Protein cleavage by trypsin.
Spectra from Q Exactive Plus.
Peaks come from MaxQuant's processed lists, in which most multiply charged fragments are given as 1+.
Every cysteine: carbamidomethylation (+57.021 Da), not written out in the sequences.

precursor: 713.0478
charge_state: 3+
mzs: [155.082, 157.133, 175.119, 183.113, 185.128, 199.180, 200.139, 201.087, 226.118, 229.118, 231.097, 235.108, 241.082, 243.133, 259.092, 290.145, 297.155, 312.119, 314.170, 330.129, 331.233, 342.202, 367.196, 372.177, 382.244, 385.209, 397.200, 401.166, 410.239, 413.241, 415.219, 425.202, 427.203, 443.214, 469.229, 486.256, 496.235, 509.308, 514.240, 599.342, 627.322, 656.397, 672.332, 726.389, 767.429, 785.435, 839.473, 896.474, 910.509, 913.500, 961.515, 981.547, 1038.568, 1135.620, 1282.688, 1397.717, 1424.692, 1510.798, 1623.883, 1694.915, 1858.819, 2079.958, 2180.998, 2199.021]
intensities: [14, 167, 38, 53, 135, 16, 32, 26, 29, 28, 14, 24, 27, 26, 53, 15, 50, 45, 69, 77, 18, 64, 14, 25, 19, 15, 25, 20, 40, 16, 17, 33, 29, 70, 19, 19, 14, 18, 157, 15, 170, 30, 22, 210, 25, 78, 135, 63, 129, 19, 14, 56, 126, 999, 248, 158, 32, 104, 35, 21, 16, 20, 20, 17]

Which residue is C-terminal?
Arginine, symbol R.

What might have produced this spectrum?
#1 ALEEALLDFPGAAIVISHDR (almost certain, 99%)

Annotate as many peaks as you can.
155.082  int(PG)
157.133  a2
175.119  y1
185.128  b2
201.087  int(EA)
226.118  int(PGA)
229.118  int(LD)
231.097  int(EE-CO)
241.082  int(EE-H2O)
243.133  int(LE)
259.092  int(EE)
290.145  y2
297.155  int(PGAA)
312.119  int(EEA-H2O)
314.170  b3
330.129  int(EEA)
342.202  int(LLD)
372.177  int(LEE)
410.239  int(PGAAI)
413.241  int(ALLD)
415.219  a4
425.202  b4-H2O
427.203  y3
443.214  b4
496.235  b5-H2O
509.308  int(PGAAIV)
514.240  y4
726.389  y6
839.473  y7
910.509  y8
981.547  y9
1038.568  y10
1135.620  y11
1282.688  y12
1397.717  y13
1623.883  b16
1694.915  y16

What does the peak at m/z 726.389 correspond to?
Ion y6 is the peak at m/z 726.389: the last 6 residues (VISHDR), charge 1+.

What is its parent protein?
Energy-dependent translational throttle protein EttA (ettA, Q9HVJ1), residues 482 to 501.

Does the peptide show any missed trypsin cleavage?
Missed cleavages: none.

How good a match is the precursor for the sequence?
A theoretical m/z of 713.0478 puts the error at 0.0 ppm.